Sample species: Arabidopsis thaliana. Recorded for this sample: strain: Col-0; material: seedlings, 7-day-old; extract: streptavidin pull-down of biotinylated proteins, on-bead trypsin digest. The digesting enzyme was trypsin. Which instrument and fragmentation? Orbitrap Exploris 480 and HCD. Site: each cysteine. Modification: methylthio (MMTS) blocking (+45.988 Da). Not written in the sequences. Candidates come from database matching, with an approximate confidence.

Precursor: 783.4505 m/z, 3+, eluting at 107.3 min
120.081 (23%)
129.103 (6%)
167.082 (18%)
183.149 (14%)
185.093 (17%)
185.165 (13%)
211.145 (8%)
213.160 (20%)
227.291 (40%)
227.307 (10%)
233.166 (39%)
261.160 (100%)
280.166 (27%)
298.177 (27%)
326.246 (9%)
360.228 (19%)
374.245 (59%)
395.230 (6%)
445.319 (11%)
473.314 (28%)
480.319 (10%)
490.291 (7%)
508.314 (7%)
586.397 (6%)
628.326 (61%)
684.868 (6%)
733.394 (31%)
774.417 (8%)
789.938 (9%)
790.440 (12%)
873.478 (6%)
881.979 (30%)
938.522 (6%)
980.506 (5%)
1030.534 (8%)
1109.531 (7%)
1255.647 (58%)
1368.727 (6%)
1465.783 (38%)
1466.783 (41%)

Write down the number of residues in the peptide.
A total of 20 residues.

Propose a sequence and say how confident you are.
IFIVLPSLPLPQQQHFTLEK
Conf.: 0.99

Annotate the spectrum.
* 120.081 = F immonium
* 129.103 = y1-H2O
* 167.082 = internal-PS-H2O
* 183.149 = internal-LP-CO
* 185.093 = internal-PS
* 185.165 = internal-IV-CO
* 211.145 = internal-LP
* 213.160 = internal-IV
* 233.166 = a2
* 261.160 = b2
* 280.166 = internal-LPS-H2O
* 298.177 = internal-LPS
* 326.246 = internal-IVL
* 360.228 = internal-FIV
* 374.245 = b3
* 395.230 = internal-PSLP
* 445.319 = a4
* 473.314 = b4
* 490.291 = y4
* 508.314 = internal-PSLPL
* 586.397 = b5
* 628.326 = y10 2+
* 684.868 = y11 2+
* 733.394 = y12 2+
* 774.417 = y6
* 789.938 = y13 2+
* 790.440 = y13 2+ iso1
* 881.979 = y15 2+
* 938.522 = y16 2+
* 1030.534 = y8
* 1255.647 = y10
* 1368.727 = y11
* 1465.783 = y12
* 1466.783 = y12 iso1